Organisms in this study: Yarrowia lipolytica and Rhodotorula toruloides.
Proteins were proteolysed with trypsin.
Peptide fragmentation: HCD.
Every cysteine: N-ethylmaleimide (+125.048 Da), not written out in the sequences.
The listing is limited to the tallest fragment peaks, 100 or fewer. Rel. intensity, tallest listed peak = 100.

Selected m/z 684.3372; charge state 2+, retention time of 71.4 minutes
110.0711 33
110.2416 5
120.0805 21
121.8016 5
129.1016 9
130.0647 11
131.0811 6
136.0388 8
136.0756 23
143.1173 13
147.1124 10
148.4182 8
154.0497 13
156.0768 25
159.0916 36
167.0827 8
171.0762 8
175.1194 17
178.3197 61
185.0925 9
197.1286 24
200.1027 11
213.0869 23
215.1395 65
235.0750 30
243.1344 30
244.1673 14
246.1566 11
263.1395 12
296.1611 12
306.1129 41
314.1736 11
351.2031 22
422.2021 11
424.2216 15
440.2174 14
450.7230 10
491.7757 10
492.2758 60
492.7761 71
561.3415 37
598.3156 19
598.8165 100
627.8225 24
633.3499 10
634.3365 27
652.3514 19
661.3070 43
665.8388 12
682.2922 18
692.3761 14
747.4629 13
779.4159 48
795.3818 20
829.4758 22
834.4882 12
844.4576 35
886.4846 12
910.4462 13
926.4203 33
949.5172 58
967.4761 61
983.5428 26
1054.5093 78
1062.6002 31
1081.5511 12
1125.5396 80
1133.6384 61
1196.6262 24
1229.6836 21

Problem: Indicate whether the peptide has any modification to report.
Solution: No, none.

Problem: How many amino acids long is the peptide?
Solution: Residues: 13.

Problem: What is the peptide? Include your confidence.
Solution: ELASGMSMPIGFK (0.99)

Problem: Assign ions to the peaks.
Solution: [(1125.5396, "y11"), (1054.5093, "y10"), (215.1395, "a2"), (967.4761, "y9"), (779.4159, "y7"), (561.3415, "y5"), (243.1344, "b2"), (351.2031, "y3"), (120.0805, "F immonium"), (692.3761, "y6"), (440.2174, "b5-H2O"), (910.4462, "y8"), (296.1611, "b3-H2O"), (314.1736, "b3"), (147.1124, "y1"), (129.1016, "y1-H2O")]

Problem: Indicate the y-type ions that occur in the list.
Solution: y1, y3, y5, y6, y7, y8, y9, y10 and y11.

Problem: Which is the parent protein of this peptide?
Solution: 3-deoxy-7-phosphoheptulonate synthase (Rt10032_c03g1557, A0A511KAZ8, Rhodotorula toruloides), residues 187 to 199; number of other genes with the same peptide: 2.